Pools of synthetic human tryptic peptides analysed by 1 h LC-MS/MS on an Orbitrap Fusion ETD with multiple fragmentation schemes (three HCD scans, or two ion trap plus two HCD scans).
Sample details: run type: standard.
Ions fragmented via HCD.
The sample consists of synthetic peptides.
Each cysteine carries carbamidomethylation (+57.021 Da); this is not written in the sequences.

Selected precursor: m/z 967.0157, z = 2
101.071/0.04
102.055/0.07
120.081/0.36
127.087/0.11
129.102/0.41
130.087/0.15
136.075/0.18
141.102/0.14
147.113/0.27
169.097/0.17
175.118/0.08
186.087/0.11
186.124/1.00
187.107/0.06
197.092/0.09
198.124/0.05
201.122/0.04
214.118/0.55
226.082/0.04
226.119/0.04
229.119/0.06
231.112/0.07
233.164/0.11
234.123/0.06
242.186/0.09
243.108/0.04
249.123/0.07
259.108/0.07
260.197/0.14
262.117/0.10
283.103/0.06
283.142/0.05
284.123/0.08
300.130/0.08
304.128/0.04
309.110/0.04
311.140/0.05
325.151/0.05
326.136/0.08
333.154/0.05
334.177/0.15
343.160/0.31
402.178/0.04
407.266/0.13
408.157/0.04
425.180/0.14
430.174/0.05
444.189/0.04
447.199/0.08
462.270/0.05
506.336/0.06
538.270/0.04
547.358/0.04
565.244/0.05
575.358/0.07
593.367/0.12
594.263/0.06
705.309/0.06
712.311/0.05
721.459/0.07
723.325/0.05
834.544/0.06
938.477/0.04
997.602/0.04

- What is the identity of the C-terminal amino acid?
  Lysine, written K.

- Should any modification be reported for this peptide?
  Negative.

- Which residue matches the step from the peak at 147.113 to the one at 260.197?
  gap=113.084; residue=leucine or isoleucine (L/I); residue mass=113.084

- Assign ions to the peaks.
  y1 +K: 147.113
y2 +I: 260.197
y3 +F: 407.266
y4 +V: 506.336
y5 +S: 593.367
y6 +K: 721.459
y7 +L: 834.544
y8 +Y: 997.602
b2 +NV: 214.118
b3 +E: 343.160
y1-H2O: 129.102
y1-NH3: 130.087
y2-H2O: 242.186
y5-H2O: 575.358
b2-NH3: 197.092
b3-H2O: 325.151
b3-NH3: 326.136
a2: 186.124
internal SV-H2O: 169.097
internal GQ: 186.087
internal SV: 187.107
internal VE-CO: 201.122
internal VE: 229.119
internal NF-CO: 234.123
internal QN: 243.108
internal NF: 262.117
internal FY-CO: 283.142
internal GQN: 300.130
internal FY: 311.140
internal FGQ: 333.154
internal SVF: 334.177
internal NFY: 425.180
internal FGQN: 447.199
internal KSVF: 462.270
imm(Q): 101.071
imm(E): 102.055
imm(F): 120.081
imm(Y): 136.075

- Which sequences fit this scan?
  NVEFGQNFYLKSVFIK
Assignment confidence: 99%

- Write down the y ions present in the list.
  y1, y2, y3, y4, y5, y6, y7 and y8.

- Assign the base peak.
  What appears at m/z 186.124 is a2, namely the first 2 residues (NV), charge 1+, minus CO.